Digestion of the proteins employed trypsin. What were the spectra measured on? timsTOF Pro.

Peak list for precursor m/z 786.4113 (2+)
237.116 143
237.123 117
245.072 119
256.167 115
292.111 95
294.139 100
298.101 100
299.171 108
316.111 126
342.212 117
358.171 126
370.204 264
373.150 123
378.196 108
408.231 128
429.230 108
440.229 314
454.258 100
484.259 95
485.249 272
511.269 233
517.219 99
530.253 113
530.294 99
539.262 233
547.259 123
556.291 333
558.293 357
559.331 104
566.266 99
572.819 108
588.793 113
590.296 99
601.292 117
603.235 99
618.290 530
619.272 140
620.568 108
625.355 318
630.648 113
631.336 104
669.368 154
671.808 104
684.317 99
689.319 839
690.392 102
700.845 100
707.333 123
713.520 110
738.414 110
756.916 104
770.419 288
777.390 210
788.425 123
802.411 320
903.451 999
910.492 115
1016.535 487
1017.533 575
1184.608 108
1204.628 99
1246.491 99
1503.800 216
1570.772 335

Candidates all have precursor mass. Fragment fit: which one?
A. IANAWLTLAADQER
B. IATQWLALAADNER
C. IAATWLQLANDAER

Option A. Matched b and y ions per candidate: 10 for A, 0 for B and 1 for C.

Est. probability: 99%
Fragment matches: 618.290 (y5), 689.319 (y6), 802.411 (y7), 903.451 (y8), 1016.535 (y9), 299.171 (b3), 370.204 (b4), 556.291 (b5), 669.368 (b6), 770.419 (b7), 1184.608 (y10-H2O), 539.262 (b5-NH3), 342.212 (a4), 256.167 (int(LAA)), 485.249 (int(NAWL)), 1017.533 (y9 M+1)